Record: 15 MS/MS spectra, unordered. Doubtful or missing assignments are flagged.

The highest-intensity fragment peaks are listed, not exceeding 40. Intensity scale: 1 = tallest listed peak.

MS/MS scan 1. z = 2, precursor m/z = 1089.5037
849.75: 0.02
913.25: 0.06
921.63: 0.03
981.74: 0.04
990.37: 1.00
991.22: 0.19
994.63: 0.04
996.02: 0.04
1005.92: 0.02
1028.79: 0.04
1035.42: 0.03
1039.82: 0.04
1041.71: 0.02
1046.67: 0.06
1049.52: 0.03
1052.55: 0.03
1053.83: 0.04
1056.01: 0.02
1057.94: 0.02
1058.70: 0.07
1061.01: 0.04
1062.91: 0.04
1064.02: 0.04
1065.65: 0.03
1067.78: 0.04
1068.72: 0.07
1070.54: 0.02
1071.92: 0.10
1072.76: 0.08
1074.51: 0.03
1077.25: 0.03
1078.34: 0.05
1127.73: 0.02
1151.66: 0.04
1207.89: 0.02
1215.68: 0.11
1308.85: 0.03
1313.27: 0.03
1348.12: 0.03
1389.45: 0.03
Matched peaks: nothing assigned
Peptide call: no reliable match

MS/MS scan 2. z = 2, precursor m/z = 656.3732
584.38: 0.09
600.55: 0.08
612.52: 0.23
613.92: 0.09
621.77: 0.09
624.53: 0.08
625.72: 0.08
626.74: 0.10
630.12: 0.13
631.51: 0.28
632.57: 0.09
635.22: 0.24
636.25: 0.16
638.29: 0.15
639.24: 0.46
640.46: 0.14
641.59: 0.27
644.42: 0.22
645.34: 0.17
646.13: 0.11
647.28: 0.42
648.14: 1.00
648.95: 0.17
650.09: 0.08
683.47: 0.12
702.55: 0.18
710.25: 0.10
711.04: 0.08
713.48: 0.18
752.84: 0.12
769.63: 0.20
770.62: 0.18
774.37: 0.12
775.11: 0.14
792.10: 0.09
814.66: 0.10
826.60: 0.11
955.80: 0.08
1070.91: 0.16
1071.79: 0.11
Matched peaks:
647.28	parent-H2O(2+)
Peptide call: IQSTLGPQGIAAR
Confidence: 0.30
Alternative assignments: IDKPGANVDRVK, probability 0.05; anything else, probability 0.65
More than one peptide fits the precursor and some of the fragments.

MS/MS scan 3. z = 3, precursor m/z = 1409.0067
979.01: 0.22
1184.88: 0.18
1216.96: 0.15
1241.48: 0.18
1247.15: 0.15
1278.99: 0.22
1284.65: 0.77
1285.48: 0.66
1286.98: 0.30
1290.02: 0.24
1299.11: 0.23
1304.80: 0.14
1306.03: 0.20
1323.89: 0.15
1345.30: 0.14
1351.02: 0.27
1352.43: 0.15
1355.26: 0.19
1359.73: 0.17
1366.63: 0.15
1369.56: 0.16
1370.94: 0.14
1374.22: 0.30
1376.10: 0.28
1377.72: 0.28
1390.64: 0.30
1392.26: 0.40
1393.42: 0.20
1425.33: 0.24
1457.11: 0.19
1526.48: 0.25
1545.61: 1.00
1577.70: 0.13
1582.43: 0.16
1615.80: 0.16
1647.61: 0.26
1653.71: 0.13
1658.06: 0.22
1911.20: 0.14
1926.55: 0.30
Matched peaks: nothing assigned
Peptide call: no confident match

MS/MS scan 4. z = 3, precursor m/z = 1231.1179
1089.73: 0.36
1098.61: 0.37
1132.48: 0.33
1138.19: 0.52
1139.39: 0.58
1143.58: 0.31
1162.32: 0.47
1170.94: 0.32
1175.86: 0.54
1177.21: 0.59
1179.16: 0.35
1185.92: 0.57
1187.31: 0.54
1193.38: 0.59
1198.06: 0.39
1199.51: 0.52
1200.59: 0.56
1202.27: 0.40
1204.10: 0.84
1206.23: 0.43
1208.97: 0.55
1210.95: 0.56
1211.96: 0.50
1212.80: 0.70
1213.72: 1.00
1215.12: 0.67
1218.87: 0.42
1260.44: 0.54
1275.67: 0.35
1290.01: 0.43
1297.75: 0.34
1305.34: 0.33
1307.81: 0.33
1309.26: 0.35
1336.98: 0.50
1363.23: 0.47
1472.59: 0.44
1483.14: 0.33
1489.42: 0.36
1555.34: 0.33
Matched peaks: nothing assigned
Peptide call: unidentified

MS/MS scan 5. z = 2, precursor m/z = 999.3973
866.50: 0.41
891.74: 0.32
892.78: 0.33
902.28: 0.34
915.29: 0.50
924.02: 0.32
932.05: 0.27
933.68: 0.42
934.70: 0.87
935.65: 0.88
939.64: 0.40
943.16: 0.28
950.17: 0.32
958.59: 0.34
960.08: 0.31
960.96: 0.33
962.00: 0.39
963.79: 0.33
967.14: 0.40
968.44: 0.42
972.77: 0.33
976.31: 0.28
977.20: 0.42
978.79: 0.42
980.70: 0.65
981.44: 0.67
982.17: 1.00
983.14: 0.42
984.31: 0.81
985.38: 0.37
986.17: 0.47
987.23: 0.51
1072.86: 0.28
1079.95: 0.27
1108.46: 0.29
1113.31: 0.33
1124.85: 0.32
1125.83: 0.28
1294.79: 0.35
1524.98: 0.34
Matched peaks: nothing assigned
Peptide call: unidentified

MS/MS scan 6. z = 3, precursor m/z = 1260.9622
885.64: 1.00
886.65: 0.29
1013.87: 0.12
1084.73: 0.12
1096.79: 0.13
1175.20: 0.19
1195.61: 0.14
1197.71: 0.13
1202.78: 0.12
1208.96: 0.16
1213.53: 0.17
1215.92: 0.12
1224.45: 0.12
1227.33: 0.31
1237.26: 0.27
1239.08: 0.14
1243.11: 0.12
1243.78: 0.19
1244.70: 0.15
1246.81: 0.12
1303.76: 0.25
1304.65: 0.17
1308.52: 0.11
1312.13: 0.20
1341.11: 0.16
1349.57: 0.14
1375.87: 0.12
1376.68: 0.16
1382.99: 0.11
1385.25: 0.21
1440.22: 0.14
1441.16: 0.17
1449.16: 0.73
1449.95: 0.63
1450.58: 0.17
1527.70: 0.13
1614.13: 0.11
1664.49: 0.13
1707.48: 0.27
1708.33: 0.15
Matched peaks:
885.64	y8
1013.87	y9 +Q
1382.99	y13
1614.13	b15
1349.57	b25(2+)
1449.16	b27(2+) +AQ
1084.73	y10 or y20(2+)
1312.13	y12 or b12
886.65	y8 iso1
Peptide call: TIEEAGIPHTYVSTNSFAGYFLANLAQPGQFSPPR
Confidence: 0.60
Alternative assignments: anything else, probability 0.40

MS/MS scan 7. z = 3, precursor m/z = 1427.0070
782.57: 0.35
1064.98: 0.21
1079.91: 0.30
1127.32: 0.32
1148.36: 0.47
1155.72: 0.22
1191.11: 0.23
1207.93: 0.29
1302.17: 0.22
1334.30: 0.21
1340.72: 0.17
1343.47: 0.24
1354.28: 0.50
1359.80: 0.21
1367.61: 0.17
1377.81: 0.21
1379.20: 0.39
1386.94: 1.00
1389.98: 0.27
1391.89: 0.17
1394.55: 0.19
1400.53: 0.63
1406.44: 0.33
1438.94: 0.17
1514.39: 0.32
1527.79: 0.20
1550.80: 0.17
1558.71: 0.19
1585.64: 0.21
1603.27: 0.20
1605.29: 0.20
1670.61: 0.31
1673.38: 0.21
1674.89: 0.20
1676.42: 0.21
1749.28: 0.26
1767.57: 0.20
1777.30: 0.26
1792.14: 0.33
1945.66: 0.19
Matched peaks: nothing assigned
Peptide call: no reliable match

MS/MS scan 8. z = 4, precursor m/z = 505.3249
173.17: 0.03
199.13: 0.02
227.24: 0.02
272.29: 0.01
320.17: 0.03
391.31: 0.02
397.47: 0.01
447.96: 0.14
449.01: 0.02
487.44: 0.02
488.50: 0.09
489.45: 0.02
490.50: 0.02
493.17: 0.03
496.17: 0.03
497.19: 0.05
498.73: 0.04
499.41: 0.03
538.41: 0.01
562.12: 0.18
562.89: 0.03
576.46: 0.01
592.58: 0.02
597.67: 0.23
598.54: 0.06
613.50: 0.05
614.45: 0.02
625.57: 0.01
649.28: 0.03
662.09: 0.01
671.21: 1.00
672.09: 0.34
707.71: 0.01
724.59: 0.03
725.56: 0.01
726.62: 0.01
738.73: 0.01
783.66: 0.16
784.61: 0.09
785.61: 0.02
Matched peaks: nothing assigned
Peptide call: unidentified

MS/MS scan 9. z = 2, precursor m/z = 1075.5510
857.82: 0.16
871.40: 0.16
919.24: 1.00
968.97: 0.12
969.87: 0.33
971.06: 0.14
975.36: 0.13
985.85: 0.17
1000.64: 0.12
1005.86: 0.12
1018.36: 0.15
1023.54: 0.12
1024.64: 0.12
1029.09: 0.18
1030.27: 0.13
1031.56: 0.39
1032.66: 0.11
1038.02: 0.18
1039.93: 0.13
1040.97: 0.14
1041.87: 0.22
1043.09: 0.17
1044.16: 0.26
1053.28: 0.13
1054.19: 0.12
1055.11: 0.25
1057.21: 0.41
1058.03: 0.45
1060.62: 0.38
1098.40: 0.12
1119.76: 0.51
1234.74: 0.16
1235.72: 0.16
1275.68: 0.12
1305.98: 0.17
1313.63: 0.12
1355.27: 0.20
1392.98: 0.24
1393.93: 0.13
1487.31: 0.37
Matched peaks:
1119.76	y11
1234.74	y12 +D
1305.98	y13 +A
1392.98	y14 +S
919.24	y18(2+)
969.87	y19(2+) +T
1031.56	b10
1032.66	b10 iso1
1393.93	y14 iso1
Peptide call: VITPSFLSADPSELTTTADGK
Confidence: 0.75
Alternative assignments: anything else, probability 0.25

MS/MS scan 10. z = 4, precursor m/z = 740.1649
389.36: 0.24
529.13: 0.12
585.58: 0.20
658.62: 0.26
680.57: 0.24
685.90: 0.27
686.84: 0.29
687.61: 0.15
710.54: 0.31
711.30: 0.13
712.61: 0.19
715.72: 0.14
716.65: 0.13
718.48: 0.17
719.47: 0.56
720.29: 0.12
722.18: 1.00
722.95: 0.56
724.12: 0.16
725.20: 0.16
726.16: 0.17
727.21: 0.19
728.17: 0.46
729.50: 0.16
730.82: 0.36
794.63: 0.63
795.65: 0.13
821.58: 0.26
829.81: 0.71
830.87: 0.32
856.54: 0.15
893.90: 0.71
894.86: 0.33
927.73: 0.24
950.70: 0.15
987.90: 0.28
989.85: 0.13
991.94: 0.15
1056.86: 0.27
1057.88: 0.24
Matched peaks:
389.36	y3 +IEK
729.50	b8
821.58	b17-H2O(2+)
529.13	b6 or y9(2+)
Peptide call: SVIAASVTSNEGSQLKSQIEQLKGLIEK
Confidence: 0.40
Alternative assignments: anything else, probability 0.60

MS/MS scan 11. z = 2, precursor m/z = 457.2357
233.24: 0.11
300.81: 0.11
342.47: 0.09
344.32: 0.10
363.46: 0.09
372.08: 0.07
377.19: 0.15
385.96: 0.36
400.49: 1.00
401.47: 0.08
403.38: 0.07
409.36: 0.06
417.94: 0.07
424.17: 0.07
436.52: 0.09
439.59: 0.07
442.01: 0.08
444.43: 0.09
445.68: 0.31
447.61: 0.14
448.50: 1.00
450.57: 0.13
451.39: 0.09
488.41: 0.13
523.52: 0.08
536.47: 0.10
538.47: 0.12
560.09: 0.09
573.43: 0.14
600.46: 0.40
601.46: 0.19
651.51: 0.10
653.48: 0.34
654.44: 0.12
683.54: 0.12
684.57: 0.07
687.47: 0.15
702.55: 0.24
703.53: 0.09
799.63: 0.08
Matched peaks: nothing assigned
Peptide call: no confident match

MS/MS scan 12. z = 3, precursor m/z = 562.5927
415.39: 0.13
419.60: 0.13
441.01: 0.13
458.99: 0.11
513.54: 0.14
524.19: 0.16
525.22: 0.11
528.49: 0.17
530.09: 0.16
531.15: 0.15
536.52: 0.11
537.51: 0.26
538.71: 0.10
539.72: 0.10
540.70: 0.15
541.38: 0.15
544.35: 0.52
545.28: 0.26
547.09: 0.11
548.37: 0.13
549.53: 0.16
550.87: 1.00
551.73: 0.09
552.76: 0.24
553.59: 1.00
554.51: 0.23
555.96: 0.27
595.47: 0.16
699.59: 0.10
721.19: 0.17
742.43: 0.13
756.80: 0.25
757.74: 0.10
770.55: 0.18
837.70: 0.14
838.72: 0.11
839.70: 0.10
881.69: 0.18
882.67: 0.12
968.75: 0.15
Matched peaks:
524.19	y4
595.47	y5 +A
742.43	y6 +M(ox)
415.39	y7(2+) +S
458.99	y8(2+) +S
699.59	b6
770.55	b7 +A
721.19	b13(2+)
756.80	b14(2+) +A
Peptide call: HVYAVEASSM(ox)ADYAR
Confidence: 0.60
Alternative assignments: anything else, probability 0.40

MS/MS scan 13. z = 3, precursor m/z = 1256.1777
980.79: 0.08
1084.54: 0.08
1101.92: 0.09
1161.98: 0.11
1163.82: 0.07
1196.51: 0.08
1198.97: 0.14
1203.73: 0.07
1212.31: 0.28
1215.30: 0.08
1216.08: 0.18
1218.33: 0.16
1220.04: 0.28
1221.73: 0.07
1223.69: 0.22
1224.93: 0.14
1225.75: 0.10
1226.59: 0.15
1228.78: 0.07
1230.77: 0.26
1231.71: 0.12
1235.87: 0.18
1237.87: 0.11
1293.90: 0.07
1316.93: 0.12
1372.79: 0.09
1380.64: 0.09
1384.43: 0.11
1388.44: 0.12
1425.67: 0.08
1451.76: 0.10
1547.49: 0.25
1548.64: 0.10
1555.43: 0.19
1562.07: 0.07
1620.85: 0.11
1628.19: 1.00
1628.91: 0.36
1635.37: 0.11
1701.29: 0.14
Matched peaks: nothing assigned
Peptide call: no reliable match

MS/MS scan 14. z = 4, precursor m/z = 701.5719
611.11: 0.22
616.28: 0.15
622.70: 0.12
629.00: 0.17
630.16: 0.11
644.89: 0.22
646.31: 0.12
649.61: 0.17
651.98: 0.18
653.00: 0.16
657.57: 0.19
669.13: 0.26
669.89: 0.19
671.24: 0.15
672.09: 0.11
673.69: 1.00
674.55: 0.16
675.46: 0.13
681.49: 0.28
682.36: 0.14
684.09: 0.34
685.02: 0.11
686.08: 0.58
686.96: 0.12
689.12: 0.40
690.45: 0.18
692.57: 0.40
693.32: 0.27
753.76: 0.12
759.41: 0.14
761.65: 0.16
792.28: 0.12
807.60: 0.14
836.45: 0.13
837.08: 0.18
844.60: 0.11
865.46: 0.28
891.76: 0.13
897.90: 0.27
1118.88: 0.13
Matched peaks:
792.28	y6
Peptide call: LPSSHSIESGHTDIVHDAQM(ox)DYYGK
Confidence: 0.65
Alternative assignments: anything else, probability 0.35

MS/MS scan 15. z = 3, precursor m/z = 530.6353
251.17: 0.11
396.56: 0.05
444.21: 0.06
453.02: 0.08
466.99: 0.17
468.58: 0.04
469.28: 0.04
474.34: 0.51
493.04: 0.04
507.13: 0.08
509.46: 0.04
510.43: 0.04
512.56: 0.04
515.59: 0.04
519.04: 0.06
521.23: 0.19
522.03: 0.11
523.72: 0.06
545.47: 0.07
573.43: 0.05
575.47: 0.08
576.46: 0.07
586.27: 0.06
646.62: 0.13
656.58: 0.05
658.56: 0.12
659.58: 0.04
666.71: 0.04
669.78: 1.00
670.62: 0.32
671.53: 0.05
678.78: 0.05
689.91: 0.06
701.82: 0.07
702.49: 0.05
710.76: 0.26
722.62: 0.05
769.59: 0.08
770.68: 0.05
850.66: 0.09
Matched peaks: nothing assigned
Peptide call: no peptide assigned

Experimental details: Biological source: Selaginella moellendorffii. Digestion enzyme: trypsin. The data come from Orbitrap Fusion Lumos. Low-resolution MS/MS; allow 0.5 m/z on fragment masses.